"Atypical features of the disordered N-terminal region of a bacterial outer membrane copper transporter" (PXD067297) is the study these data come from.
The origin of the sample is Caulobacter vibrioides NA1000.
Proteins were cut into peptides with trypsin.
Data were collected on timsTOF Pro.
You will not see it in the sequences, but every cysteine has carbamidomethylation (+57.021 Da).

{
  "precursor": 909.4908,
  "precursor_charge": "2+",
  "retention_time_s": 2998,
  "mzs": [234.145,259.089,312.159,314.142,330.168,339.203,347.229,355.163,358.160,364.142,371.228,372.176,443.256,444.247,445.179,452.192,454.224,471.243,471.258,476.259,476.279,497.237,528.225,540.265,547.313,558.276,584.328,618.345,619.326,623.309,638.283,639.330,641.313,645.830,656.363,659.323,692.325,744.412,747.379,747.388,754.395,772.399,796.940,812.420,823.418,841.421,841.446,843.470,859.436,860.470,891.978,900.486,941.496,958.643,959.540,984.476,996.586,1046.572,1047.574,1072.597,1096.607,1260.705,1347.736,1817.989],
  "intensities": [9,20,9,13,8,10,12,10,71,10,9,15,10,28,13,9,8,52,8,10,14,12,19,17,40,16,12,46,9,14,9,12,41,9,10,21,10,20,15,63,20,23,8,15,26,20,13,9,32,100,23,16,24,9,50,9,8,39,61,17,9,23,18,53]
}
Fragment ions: y_2 +SK (234.145); y_3 +L (347.229); y_5 +AE (547.313); y_6 +A (618.345); y_7 +E (747.388); y_8 +L (860.470); y_9 +V (959.540); y_10 +S (1046.572); y_12 +TL (1260.705); y_13 +S (1347.736); b_3 +VEE (358.160); b_4 +L (471.243); b_5 +S (558.276); b_6 +T (659.323); b_8 +LS (859.436); b_5-H2O (540.265); b_6-H2O (641.313); b_7-H2O (754.395); a_3 (330.168); p-H2O++ (900.486); int. EEL (372.176)
What it could be: {"VEELSTLSVLEAAELSK": 0.99}
Modifications: none | Molecular formula: C79H136N18O30 | Precursor mass error: +0.0 ppm | Share of listed intensity explained: 52% | Backbone bonds with an ion: 12 of 16 | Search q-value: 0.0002 | Source protein: Large ribosomal subunit protein bL12 (rplL, B8GZW2) | Position in protein: 8-24 | Organism: Caulobacter vibrioides | Termini: one end was not made by the enzyme